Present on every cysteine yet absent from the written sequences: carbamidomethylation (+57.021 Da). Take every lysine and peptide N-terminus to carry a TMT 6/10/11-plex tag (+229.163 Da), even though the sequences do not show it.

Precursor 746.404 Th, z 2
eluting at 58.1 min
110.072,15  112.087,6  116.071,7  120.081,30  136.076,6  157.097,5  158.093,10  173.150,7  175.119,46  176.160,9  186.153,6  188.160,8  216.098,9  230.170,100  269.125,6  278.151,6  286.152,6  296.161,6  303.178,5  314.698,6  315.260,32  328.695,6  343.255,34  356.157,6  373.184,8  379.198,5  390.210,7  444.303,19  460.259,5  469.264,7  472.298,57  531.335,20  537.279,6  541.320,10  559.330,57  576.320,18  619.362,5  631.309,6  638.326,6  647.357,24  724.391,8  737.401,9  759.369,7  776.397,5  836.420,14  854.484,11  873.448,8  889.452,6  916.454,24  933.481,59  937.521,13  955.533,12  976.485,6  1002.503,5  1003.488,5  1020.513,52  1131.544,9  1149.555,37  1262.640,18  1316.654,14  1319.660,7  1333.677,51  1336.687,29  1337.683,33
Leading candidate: LESPPTTFSQR (near certain)
PTMs: only the fixed ones | Molecular formula: C63[13C]4H107N16[15N]O21 | Explained intensity: 68% | Backbone bonds with an ion: 9 of 10 | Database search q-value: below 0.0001 | Measured neutral mass: 1490.793 Da
Ions assigned: y1 +R at 175.12; y2 +Q at 303.18; y3 +S at 390.21; y4 +F at 537.28; y5 +T at 638.33; y7 +PT at 836.42; y8 +P at 933.48; y9 +S at 1020.51; y10 +E at 1149.56; b1 +L at 343.26; b2 +E at 472.30; b3 +S at 559.33; b6 +PPT at 854.48; b7 +T at 955.53; y1-NH3 at 158.09; y2-NH3 at 286.15; y3-NH3 at 373.18; y8-NH3 at 916.45; y9-H2O at 1002.50; y9-NH3 at 1003.49; y10-H2O at 1131.54; b3-H2O at 541.32; b7-H2O at 937.52; a1 at 315.26; a2 at 444.30; a3 at 531.34; p-H2O²⁺ at 737.40; int(SQ) at 216.10; int(PPT-H2O) at 278.15; int(PPT) at 296.16; int(PPTTFS) at 631.31; imm(R-NH3) at 112.09; imm(F) at 120.08; intact tag at 230.17

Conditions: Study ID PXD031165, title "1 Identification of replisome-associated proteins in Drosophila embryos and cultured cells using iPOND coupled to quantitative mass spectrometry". Sampled organism(s): Drosophila melanogaster. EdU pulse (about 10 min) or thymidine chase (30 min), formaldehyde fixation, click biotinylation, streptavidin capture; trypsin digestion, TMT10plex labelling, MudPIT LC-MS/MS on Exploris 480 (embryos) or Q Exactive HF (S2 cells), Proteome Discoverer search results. Sample details: extract: iPOND streptavidin pull-down of EdU-labelled nascent chromatin; multiplexed conditions: EdU pulse and thymidine chase replicates. Peptides were generated by digestion with trypsin. Fragmentation was carried out by HCD.